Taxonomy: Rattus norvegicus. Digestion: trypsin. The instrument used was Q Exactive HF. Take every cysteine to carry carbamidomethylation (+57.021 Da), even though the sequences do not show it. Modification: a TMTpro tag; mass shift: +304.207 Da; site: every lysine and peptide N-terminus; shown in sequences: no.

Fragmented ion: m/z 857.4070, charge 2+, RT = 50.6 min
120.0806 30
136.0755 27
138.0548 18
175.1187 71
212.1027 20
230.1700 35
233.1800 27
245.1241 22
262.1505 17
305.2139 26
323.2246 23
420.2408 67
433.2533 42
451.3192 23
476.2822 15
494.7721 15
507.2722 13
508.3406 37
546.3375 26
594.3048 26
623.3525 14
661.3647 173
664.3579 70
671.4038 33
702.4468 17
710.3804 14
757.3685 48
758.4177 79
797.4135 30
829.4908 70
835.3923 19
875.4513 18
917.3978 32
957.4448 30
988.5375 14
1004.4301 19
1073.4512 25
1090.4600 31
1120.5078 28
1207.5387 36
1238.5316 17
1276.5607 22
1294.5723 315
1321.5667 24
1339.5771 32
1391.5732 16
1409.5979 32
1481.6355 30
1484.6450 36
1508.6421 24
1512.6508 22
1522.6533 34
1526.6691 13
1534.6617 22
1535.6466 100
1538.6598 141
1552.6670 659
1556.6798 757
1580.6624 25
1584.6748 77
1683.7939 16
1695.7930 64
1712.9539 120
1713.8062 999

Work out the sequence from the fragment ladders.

Precursor record: m/z 857.4070 | charge 2+ | neutral mass 1712.799 Da.

Stepping through the y ions from the C-terminus, beginning from water plus a proton (19.018):
y1 175.1187: +156.1009 = R
y2 262.1505: +87.0318 = S
y4 476.2822: +214.1317 = a gap that may be L/I + T (this step gives no order)
y5 623.3525: +147.0703 = F
y6 710.3804: +87.0279 = S
y7 797.4135: +87.0331 = S
y8 957.4448: +160.0313 = C(+57.02)
y9 1120.5078: +163.0630 = Y
y10 1207.5387: +87.0309 = S
y11 1294.5723: +87.0336 = S
What is left from the last y ion to MH+: 419.23 = D with the terminal +304.21

Stepping through the b ions from the N-terminus, beginning from a proton (1.007):
b1 420.2408: +419.2335 = D with the terminal +304.21
b2 507.2722: +87.0314 = S
b3 594.3048: +87.0326 = S
b4 757.3685: +163.0637 = Y
b5 917.3978: +160.0293 = C(+57.02)
b6 1004.4301: +87.0323 = S
b8 1238.5316: +234.1015 = a gap that may be A + Y, or F + S, or H + P (this step gives no order)
b9 1339.5771: +101.0455 = T
From the final b ion to the whole peptide (MH+ minus water): 356.22 = a gap, not read here

Given the precursor mass, the b ion at 1339.5771 and the y ion at 262.1505 break bonds that are 113.09 apart: L/I

This spectrum was matched to DSSYCSSFTISR, which has a computed mass of 1712.800 Da. The mass differences alone cannot distinguish L from I.

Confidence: 0.99
Fragment matches:
  175.1187 y1 +R
  262.1505 y2 +S
  476.2822 y4 +TI
  623.3525 y5 +F
  710.3804 y6 +S
  797.4135 y7 +S
  957.4448 y8 +C
  1120.5078 y9 +Y
  1207.5387 y10 +S
  1294.5723 y11 +S
  420.2408 b1 +D
  507.2722 b2 +S
  594.3048 b3 +S
  757.3685 b4 +Y
  917.3978 b5 +C
  1004.4301 b6 +S
  1238.5316 b8 +SF
  1339.5771 b9 +T
  245.1241 y2-NH3
  1276.5607 y11-H2O
  1073.4512 b7-H2O
  1321.5667 b9-H2O
  1713.8062 prec
  120.0806 immonium F
  136.0755 immonium Y
  305.2139 intact tag